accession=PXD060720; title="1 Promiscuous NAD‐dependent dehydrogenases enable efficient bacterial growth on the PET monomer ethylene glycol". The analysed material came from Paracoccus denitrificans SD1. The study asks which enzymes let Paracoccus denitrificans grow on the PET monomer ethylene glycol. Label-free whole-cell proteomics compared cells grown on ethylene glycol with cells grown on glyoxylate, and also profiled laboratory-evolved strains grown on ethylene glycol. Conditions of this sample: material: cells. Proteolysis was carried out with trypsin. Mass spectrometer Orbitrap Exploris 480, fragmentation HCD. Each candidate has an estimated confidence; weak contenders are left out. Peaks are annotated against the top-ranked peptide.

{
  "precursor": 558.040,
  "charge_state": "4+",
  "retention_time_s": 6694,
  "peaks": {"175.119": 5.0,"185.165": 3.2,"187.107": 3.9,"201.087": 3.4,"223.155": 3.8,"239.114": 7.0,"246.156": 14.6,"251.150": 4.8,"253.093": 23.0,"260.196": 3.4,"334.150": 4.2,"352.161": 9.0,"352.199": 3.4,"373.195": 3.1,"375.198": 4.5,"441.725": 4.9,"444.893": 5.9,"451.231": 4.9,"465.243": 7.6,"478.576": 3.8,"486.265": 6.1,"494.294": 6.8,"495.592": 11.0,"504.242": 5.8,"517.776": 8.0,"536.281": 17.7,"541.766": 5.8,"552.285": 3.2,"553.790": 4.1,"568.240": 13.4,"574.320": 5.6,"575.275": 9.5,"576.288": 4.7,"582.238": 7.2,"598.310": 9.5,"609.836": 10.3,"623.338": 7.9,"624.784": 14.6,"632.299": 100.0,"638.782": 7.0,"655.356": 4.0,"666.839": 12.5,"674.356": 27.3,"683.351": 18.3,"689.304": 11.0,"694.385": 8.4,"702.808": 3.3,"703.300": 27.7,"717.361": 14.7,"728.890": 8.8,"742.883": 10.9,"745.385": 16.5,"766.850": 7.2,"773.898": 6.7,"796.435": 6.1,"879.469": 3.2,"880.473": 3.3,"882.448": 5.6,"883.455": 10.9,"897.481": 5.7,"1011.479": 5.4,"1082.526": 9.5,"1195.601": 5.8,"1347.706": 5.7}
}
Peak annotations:
y1 175.12
internal-AE 201.09
internal-HL-CO 223.16
internal-TH 239.11
y2 246.16
internal-HL 251.15
b2 253.09
b3-H2O 334.15
b3 352.16
internal-LTH 352.20
y7(2+) 373.20
y3 375.20
y8(2+) 441.73
y12(3+) 444.89
internal-HLAE 451.23
b4 465.24
y13(3+) 478.58
b13(3+) 495.59
y4 504.24
b9(2+) 517.78
b5 536.28
y10(2+) 541.77
p-NH3(4+) 553.79
b10(2+) 574.32
y5 575.28
y11(2+) 598.31
b11(2+) 609.84
y6 632.30
a6 655.36
y12(2+) 666.84
b12(2+) 674.36
b6 683.35
y13(2+) 717.36
b13(2+) 742.88
y7 745.39
y14(2+) 773.90
b7 796.44
b8-H2O 879.47
b8-H2O M+1 880.47
y8 882.45
b8 897.48
y9 1011.48
y10 1082.53
y11 1195.60
b12 1347.71
Proposed sequence: HDVIAFLTHLAEHIGAEEAR (very high, 99%)
Chemical formula: C99H153N29O30
Calculated monoisotopic mass: 2228.1338 Da
Matched intensity: 74%